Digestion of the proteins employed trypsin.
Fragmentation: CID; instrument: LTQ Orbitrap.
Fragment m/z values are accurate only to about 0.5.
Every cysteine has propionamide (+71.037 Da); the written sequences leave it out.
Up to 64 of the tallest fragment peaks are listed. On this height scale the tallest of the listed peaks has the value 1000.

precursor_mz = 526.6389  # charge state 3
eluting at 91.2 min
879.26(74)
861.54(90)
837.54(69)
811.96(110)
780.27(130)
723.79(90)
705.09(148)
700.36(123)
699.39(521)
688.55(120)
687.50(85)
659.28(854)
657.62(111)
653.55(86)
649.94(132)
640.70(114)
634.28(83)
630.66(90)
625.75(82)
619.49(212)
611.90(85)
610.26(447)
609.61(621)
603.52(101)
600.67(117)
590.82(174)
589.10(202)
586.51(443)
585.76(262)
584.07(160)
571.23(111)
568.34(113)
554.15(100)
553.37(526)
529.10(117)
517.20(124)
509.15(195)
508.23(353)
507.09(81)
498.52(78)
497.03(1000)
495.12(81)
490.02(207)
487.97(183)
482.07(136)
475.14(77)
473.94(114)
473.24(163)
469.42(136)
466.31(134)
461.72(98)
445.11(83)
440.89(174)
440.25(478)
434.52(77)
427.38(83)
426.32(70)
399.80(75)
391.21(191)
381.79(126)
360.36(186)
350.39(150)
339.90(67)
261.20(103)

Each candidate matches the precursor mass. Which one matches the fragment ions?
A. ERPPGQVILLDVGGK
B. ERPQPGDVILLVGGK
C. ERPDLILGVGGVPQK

Result: B, ERPQPGDVILLVGGK. Per candidate, the matched b and y ions number 6 for A, 15 for B and 7 for C.

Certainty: 99%
Labelled peaks: 261.20 is y3, 360.36 is y4, 473.24 is y5, 586.51 is y6, 699.39 is y7, 350.39 is y7++, 399.80 is y8++, 780.27 is b7, 879.26 is b8, 440.25 is b8++, 497.03 is b9++, 553.37 is b10++, 609.61 is b11++, 659.28 is b12++, 700.36 is y7 isotope